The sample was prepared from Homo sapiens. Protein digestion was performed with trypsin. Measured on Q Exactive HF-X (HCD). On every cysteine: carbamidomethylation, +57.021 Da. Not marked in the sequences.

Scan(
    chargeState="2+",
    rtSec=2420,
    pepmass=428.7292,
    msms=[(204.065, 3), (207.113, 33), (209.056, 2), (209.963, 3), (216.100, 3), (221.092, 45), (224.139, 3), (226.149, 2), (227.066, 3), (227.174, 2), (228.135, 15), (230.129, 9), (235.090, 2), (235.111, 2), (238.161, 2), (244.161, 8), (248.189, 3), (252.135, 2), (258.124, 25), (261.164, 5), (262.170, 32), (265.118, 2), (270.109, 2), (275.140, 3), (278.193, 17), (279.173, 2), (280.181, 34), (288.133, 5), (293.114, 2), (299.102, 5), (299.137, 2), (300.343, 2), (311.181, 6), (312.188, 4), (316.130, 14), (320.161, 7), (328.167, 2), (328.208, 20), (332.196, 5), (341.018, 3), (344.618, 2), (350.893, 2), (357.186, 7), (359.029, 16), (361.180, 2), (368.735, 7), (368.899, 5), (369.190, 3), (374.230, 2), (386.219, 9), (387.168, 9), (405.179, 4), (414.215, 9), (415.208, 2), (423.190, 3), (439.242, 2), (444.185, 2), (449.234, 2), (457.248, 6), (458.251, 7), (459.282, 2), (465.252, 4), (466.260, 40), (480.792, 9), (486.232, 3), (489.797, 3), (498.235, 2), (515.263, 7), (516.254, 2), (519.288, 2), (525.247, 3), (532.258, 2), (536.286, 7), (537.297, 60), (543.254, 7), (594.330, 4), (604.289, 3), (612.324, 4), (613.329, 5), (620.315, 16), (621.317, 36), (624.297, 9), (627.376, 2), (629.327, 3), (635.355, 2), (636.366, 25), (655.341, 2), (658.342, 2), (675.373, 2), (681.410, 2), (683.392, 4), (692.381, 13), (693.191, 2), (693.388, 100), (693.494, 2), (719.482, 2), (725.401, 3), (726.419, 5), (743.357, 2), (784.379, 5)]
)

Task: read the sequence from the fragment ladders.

The precursor ion at m/z 428.7292 carries charge 2+, so its neutral mass is 855.444 Da.

y series | from C-terminus | start H2O + H+ (19.018):
y ion 280.181: +261.163 = an unassigned stretch
y ion 466.260: +186.079 = W
y ion 537.297: +71.037 = A
y ion 636.366: +99.069 = V
y ion 693.388: +57.022 = G
Last y -> MH+ (whole peptide): 163.06 = Y

b ladder, read from the N-terminal end, beginning with a proton (1.007):
b2 221.092: +220.085 = a gap that could be G + Y
b3 320.161: +99.069 = V

Putting the steps together: YGVAW[261.163 Da]. This is not a full sequence.

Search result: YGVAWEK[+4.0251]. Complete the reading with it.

261.163 Da is EK[+4.0251], whose residues add up to 261.163.
The peptide's calculated mass is 855.443 Da.

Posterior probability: 99%
Peak annotations:
221.092  b2
228.135  internal GVA
230.129  internal AW-28
258.124  internal AW
262.170  y2-18
280.181  y2
288.133  internal WE-28
316.130  internal WE
320.161  b3
387.168  internal AWE
414.215  internal GVAW
449.234  y3-17
466.260  y3
486.232  internal VAWE
519.288  y4-18
537.297  y4
636.366  y5
675.373  y6-18
693.388  y6